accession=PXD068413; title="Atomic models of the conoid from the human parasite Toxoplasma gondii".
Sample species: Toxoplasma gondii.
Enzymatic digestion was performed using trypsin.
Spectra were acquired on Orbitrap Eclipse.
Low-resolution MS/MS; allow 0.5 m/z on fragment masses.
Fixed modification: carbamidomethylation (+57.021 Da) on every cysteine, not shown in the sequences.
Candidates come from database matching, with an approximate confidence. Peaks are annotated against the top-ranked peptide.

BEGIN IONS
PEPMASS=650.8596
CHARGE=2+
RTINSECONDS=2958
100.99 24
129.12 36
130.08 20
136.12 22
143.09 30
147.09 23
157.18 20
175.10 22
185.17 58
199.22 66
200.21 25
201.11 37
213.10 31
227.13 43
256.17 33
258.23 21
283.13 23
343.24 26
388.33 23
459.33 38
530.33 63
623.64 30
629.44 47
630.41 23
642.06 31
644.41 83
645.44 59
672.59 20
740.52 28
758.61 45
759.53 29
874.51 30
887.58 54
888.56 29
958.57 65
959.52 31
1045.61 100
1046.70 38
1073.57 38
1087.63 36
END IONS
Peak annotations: 147.09 [y1 +K] | 388.33 [y3 +LQ] | 459.33 [y4 +A] | 530.33 [y5 +A] | 629.44 [y6 +V] | 758.61 [y7 +E] | 887.58 [y8 +E] | 958.57 [y9 +A] | 1045.61 [y10 +S] | 143.09 [b2 +AA] | 256.17 [b3 +L] | 343.24 [b4 +S] | 129.12 [y1-H2O] | 258.23 [y2-NH3] | 740.52 [y7-H2O] | 642.06 [prec-H2O²⁺] | 630.41 [y6 M+1] | 888.56 [y8 M+1] | 959.52 [y9 M+1] | 1046.70 [y10 M+1]
Call: AALSAEEVAALQK (confident)
Molecular formula: C56H97N15O20
Calculated mass: 1299.7034 Da
Bonds covered: 10 of 12
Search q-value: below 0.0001
Organism: Toxoplasma gondii